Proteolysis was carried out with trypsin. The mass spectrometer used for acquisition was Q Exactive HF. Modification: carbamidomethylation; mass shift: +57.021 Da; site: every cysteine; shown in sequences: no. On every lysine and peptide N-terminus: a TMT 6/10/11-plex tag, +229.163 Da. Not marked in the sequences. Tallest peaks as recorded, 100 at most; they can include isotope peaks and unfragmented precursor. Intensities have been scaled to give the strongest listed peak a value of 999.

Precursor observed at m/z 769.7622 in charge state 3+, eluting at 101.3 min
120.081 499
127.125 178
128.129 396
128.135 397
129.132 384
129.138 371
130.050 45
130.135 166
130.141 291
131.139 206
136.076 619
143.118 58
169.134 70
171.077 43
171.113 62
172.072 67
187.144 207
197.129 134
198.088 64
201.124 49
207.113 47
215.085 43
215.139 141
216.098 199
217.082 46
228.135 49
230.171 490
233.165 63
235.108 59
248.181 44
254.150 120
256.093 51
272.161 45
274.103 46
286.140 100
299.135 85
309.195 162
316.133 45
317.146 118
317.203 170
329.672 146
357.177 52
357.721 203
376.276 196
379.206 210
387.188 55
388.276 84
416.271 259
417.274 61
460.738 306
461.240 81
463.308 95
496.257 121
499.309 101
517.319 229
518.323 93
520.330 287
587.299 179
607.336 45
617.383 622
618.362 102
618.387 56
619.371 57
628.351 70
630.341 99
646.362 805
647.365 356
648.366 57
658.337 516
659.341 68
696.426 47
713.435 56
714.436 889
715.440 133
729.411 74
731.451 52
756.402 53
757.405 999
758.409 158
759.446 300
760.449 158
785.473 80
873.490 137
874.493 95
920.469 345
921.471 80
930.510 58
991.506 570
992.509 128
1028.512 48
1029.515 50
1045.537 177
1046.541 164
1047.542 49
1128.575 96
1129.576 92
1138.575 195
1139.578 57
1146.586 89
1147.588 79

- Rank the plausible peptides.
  {"ENNAVYAFLGLTAPPGSK": "99%"}

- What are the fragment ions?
  F immonium (120.081), reporter (127.125), reporter (128.129), reporter (128.135), reporter (129.132), reporter (129.138), reporter (130.135), reporter (130.141), reporter (131.139), Y immonium (136.076), internal-AV-CO (143.118), internal-AV (171.113), internal-LT-CO (187.144), internal-LT-H2O (197.129), internal-YA-CO (207.113), internal-LT (215.139), tag ion (230.171), internal-YA (235.108), internal-GLT-H2O (254.150), internal-GLT (272.161), y4++ (309.195), y5++ (357.721), y1 (376.276), y2 (463.308), y3 (520.330), b3 (587.299), y4 (617.383), y4 iso1 (618.387), a4 (630.341), b4 (658.337), b4 iso1 (659.341), y5-H2O (696.426), y5 (714.436), y5 iso1 (715.440), a5 (729.411), b5 (757.405), b5 iso1 (758.409), y6 (785.473), b6 (920.469), b6 iso1 (921.471), b7 (991.506), b7 iso1 (992.509), b8 (1138.575), b8 iso1 (1139.578)

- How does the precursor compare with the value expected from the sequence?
  The calculated m/z comes out at 769.7632, for an error of -1.2 ppm.

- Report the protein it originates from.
  Adapter Sh3bgrl (Sh3bgrl, Q9JJU8), residues 87 to 104.

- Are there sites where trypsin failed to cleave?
  The peptide contains none.

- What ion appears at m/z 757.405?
  Peak m/z 757.405 -> b5: the first 5 residues (ENNAV), charge 1+.